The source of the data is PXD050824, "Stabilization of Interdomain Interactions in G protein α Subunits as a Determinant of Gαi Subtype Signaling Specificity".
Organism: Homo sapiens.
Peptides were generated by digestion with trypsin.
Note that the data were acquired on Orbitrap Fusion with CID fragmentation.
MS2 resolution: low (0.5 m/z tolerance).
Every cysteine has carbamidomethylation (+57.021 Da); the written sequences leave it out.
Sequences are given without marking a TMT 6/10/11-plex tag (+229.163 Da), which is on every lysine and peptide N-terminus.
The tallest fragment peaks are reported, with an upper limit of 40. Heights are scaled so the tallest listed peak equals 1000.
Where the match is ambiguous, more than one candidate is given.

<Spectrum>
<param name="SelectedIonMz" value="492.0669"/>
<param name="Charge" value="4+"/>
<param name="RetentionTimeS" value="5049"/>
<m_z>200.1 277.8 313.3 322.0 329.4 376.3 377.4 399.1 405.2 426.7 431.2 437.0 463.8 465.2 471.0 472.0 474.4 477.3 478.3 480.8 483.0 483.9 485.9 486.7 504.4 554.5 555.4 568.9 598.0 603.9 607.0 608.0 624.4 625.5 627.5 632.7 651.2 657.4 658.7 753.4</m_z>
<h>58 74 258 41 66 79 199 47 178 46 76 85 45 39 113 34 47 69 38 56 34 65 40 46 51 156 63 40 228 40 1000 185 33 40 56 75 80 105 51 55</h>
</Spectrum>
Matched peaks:
ion	m/z
b4 2+	313.3
y1	376.3
b5 2+	377.4
y7 3+	405.2
b3	554.5
b3 13C	555.4
y7-H2O 2+	598.0
y7 2+	607.0
b4	625.5
y4	657.4
b5	753.4
Hits:
* VPQAQPTKPALK (almost certain, 99%)
PTMs: only the fixed ones | Chemical formula: C82[13C]12H160N19[15N]3O22 | Mass error: -0.3 ppm | Matched intensity: 58% | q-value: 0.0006 | Organism: Homo sapiens | Residues whose order the peaks leave open: V1-Q3, P6-K8, P9-L11